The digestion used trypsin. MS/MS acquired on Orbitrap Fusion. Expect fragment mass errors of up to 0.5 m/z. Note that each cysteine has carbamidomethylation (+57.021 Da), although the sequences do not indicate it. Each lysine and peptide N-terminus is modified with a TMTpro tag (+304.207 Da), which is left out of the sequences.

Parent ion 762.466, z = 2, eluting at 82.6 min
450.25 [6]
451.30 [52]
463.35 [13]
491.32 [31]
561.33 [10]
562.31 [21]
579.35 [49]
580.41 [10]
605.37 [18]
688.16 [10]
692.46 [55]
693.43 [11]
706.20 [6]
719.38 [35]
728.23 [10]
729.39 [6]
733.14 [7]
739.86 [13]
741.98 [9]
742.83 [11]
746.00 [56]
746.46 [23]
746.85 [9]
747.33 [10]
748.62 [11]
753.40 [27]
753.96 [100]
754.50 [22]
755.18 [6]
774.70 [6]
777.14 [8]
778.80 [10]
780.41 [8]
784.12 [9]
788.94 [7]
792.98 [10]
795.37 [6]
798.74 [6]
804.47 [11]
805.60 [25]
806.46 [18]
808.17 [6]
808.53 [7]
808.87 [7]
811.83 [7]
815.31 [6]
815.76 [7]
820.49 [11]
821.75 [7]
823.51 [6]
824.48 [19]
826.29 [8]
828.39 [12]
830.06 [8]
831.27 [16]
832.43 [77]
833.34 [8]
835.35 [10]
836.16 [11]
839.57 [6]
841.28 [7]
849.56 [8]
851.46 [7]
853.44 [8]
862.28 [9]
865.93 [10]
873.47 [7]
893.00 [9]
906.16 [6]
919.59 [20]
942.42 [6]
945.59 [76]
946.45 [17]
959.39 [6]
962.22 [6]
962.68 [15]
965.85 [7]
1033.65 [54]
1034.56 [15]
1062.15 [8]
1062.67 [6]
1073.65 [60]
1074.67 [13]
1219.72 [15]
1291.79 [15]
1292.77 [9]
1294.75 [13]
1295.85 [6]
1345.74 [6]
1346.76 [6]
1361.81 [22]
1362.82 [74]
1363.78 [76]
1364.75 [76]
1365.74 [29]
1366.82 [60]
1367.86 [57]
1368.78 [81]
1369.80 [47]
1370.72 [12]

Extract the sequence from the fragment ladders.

The uncharged mass of the precursor at m/z 762.466 (2+) is 1522.917 Da.

We read the y series from the C-terminus, starting from water plus a proton (19.018):
y1 451.30: +432.28 = K(+304.21)
y2 579.35: +128.05 = Q
y3 692.46: +113.11 = L/I
y4 805.60: +113.14 = L/I
y5 919.59: +113.99 = N
y6 1033.65: +114.06 = N
Interval from the last y ion to the full peptide (MH+): 490.27 = W with the terminal +304.21

b ladder, starting at 1.007 for a proton, read from the N-terminus:
b1 491.32: +490.31 = W with the terminal +304.21
b2 605.37: +114.05 = N
b3 719.38: +114.01 = N
b4 832.43: +113.05 = L/I
b5 945.59: +113.16 = L/I
b6 1073.65: +128.06 = Q
End of the b ladder to MH+ - H2O: 432.26 = K(+304.21)

WNNLLQK, calculated mass 1522.912 Da, is the peptide that was matched. These steps cannot tell L from I.

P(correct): 0.99
Fragment annotation:
- 451.30: y1+
- 463.35: a1+
- 491.32: b1+
- 561.33: y2-H2O+
- 579.35: y2+
- 580.41: y2+ iso1
- 605.37: b2+
- 692.46: y3+
- 693.43: y3+ iso1
- 719.38: b3+
- 753.96: precursor-H2O++
- 804.47: a4+
- 805.60: y4+
- 832.43: b4+
- 833.34: b4+ iso1
- 919.59: y5+
- 945.59: b5+
- 946.45: b5+ iso1
- 1033.65: y6+
- 1034.56: y6+ iso1
- 1073.65: b6+
- 1074.67: b6+ iso1